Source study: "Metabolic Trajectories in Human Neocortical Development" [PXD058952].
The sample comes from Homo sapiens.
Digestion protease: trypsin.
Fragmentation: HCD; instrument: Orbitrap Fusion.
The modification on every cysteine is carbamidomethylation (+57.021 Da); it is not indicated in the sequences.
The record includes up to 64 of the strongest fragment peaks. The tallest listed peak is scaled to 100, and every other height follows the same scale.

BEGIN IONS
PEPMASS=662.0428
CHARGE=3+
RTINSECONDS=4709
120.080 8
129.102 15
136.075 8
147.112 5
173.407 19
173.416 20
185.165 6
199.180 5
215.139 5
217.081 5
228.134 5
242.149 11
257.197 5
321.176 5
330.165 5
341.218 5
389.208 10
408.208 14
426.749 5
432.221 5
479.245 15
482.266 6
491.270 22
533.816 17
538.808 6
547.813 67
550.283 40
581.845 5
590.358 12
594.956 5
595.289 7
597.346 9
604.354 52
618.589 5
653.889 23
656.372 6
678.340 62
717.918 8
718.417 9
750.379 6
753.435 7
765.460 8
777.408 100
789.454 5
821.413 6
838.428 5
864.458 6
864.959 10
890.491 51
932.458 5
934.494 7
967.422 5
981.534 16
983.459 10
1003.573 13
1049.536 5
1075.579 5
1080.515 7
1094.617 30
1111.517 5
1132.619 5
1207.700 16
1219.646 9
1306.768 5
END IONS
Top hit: KKPAGPSVSELIVQAASSSK
Assignment confidence: 0.99
Modifications: none
Error: +3.3 ppm
Intensity explained: 75%
Cleavages seen: 12 of 19
Protein: Histone H1.1 (H1-1, Q02539)
Protein positions: 36-55
Taxon: Homo sapiens
Peak identities:
b2^2 129.102
y1 147.112
internal-SE 217.081
internal-VQ 228.134
b2 257.197
y3 321.176
internal-SEL 330.165
internal-IVQ 341.218
y8^2 389.208
y4 408.208
b9^2 426.749
y5 479.245
b10-H2O^2 482.266
b10^2 491.270
b11-H2O^2 538.808
b11^2 547.813
y6 550.283
b12^2 604.354
b13^2 653.889
y7 678.340
b14^2 717.918
b14^2+i 718.417
b15^2 753.435
b8 765.460
y8 777.408
y18^2 864.458
y18^2+i 864.959
y9 890.491
b10 981.534
y10 1003.573
b11 1094.617
y11 1132.619
b12 1207.700
y12 1219.646
b13 1306.768